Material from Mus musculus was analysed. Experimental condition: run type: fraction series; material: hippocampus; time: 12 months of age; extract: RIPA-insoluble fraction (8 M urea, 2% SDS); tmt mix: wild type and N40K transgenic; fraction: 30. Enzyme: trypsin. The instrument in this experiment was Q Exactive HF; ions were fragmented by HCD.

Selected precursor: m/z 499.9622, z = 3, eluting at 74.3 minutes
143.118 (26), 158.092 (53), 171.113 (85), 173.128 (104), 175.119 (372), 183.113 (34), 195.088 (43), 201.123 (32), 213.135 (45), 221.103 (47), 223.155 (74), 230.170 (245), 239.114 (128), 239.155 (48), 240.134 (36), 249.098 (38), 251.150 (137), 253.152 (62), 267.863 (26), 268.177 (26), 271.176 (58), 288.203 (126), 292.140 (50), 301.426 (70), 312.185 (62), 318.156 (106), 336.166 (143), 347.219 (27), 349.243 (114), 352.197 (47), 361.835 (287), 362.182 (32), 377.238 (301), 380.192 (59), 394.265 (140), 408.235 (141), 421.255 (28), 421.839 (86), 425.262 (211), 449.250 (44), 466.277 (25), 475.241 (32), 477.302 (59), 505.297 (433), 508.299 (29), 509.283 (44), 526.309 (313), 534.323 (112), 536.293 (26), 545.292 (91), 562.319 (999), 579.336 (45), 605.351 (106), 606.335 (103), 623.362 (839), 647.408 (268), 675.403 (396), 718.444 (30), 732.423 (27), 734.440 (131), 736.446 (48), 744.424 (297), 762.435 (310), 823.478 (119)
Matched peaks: 175.12 = y1 +R, 288.20 = y2 +L, 425.26 = y3 +H, 213.14 = y3++, 526.31 = y4 +T, 623.36 = y5 +P, 312.19 = y5++, 736.45 = y6 +L, 823.48 = y7 +S, 377.24 = b1 +[+229.1629]-F, 505.30 = b2 +Q, 562.32 = b3 +G, 675.40 = b4 +L, 762.44 = b5 +S, 158.09 = y1-NH3, 271.18 = y2-NH3, 408.24 = y3-NH3, 508.30 = y4-H2O, 509.28 = y4-NH3, 605.35 = y5-H2O, 606.34 = y5-NH3, 545.29 = b3-NH3, 744.42 = b5-H2O, 349.24 = a1, 477.30 = a2, 534.32 = a3, 647.41 = a4, 734.44 = a5, 143.12 = GL-CO internal, 171.11 = GL internal, 173.13 = LS-CO internal, 183.11 = LS-H2O internal, 201.12 = LS internal, 221.10 = TH-H2O internal, 223.16 = HL-CO internal, 239.11 = TH internal, 251.15 = HL internal, 318.16 = PTH-H2O internal, 336.17 = PTH internal, 352.20 = THL internal, 449.25 = LPTH internal, 230.17 = cleaved tag
Best hit: [+229.1629]-FQGLSLPTHLR
Match confidence: very high, 99%
Elemental formula: C66[13C]4H113N18[15N]O17
Calculated mass: 1496.8666 Da
Mass error: -1.2 ppm
Bond coverage: 10 of 10
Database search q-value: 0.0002
Protein: Large ribosomal subunit protein mL39 (Mrpl39, Q9JKF7)
Residues: 294-304
Organism: Mus musculus
Order not fixed by the main ion series: none